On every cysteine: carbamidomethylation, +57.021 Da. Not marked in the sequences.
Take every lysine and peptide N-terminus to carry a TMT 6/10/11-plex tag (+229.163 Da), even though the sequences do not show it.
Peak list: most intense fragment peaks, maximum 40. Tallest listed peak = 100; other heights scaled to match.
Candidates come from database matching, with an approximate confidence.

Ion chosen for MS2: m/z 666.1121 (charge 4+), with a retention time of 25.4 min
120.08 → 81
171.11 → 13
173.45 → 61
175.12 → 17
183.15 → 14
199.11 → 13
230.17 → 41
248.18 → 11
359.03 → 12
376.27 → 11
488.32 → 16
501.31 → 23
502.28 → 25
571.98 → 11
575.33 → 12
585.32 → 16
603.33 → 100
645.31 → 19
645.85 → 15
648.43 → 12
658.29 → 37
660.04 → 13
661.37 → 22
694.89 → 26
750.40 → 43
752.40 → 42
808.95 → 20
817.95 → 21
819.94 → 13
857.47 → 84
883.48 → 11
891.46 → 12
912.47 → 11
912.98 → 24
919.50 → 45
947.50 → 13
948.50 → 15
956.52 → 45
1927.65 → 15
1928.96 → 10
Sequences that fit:
  ASNTFPTPLDVSNKDDVAVGR (confidence 90%)
PTMs: only the fixed ones
Chemical formula: C110[13C]8H191N29[15N]2O38
Calculated monoisotopic mass: 2660.4175 Da
Precursor error: +0.7 ppm
Matched intensity: 61%
Stretches of unproven order: A1-N3, P6-T7, V11-D16, V17-G20
Peak assignments:
- 120.08: F immonium
- 171.11: int VA
- 175.12: y1
- 199.11: int PT
- 230.17: cleaved tag
- 501.31: y5
- 502.28: b3
- 571.98: y14^3+
- 575.33: a4
- 585.32: b4-18
- 603.33: b4
- 694.89: y11^2+
- 750.40: b5
- 752.40: y12^2+
- 808.95: y13^2+
- 857.47: y14^2+
- 947.50: y16-18^2+
- 948.50: b7
- 956.52: y16^2+

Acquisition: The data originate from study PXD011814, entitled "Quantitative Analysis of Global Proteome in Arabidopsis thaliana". The sample derives from Arabidopsis thaliana. Conditions of this sample: material: seedling. Cleavage enzyme: trypsin. Recorded with HCD fragmentation (instrument: Q Exactive).